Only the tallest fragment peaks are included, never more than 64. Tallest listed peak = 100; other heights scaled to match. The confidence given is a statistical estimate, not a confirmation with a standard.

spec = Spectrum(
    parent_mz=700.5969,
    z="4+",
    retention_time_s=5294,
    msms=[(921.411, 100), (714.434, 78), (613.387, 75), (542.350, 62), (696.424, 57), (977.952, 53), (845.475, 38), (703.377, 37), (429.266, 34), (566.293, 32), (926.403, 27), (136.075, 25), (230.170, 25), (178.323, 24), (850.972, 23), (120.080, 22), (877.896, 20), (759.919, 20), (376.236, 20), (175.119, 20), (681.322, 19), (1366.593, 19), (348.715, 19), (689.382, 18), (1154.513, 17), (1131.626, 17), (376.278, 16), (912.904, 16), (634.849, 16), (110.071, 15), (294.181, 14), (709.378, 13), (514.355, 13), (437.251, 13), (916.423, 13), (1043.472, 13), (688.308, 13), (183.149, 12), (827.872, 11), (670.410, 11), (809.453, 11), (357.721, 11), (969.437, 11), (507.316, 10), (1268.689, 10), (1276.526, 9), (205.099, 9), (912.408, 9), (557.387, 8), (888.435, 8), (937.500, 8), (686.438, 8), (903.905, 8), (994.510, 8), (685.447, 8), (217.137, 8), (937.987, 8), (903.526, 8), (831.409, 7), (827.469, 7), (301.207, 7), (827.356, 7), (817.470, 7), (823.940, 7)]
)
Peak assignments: 175.119 = y1 +R; 437.251 = y3 +YV; 566.293 = y4 +E; 681.322 = y5 +D; 926.403 = y7 +NM; 1154.513 = y9 +ID; 1366.593 = y11 +PD; 877.896 = y14^2+ +TMR; 921.411 = y15^2+ +S; 977.952 = y16^2+ +I; 1043.472 = y17^2+ +M; 301.207 = b1 +(tmt)-A; 429.266 = b3 +AG; 542.350 = b4 +L; 613.387 = b5 +A; 714.434 = b6 +T; 845.475 = b7 +M; 994.510 = b17^2+; 912.408 = y15-18^2+; 912.904 = y15-17^2+; 969.437 = y16-17^2+; 696.424 = b6-18; 827.469 = b7-18; 514.355 = a4; 686.438 = a6; 136.075 = imm Y; 230.170 = intact tag
Proposed sequence: (tmt)-AAGLATMISTMRPDIDNMDEYVR
Confidence in the match: 0.99
Elemental formula: C115[13C]4H196N31[15N]O39S3; Monoisotopic mass: 2798.3604 Da; Bonds covered: 16 of 22; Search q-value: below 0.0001; Organism: Homo sapiens; Observed mass: 2798.358 Da

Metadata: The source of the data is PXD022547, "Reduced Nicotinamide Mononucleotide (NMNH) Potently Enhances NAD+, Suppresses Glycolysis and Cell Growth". The specimen is from Homo sapiens. Experimental condition: material: cultured cells. Digestion was done with trypsin. For these measurements the instrument was Orbitrap Fusion Lumos and fragmentation was done by HCD.